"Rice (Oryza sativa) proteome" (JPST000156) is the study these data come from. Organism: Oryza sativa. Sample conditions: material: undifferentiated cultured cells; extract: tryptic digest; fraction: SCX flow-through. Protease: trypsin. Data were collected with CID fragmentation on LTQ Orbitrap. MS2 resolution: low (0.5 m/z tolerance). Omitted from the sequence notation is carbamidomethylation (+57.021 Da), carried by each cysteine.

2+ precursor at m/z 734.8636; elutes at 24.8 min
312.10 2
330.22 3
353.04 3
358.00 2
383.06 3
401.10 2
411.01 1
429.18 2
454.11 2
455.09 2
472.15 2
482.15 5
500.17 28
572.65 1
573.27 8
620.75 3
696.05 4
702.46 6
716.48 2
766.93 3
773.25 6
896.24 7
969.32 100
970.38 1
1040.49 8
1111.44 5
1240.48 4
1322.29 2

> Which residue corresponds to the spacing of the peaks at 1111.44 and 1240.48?
For a gap of 129.04, the match is glutamate (E), with residue mass 129.04.

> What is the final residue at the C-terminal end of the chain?
Lysine, i.e. K.

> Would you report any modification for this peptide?
No, nothing to report.

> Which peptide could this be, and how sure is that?
VEEAAPVAEPEAEK - almost certain

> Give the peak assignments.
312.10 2 n/a
330.22 3 n/a
353.04 3 n/a
358.00 2 b3
383.06 3 n/a
401.10 2 n/a
411.01 1 n/a
429.18 2 b4
454.11 2 n/a
455.09 2 n/a
472.15 2 a5
482.15 5 b5-H2O
500.17 28 b5
572.65 1 n/a
573.27 8 y5
620.75 3 y12++
696.05 4 b7
702.46 6 y6
716.48 2 n/a
766.93 3 n/a
773.25 6 y7
896.24 7 b9
969.32 100 y9
970.38 1 y9 isotope
1040.49 8 y10
1111.44 5 y11
1240.48 4 y12
1322.29 2 n/a

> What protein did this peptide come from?
Os09g0484200 protein (Os09g0484200, Q0J0T7), residues 134 to 147.

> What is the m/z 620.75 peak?
Peak m/z 620.75 -> y12++: the last 12 residues (EAAPVAEPEAEK), charge 2+.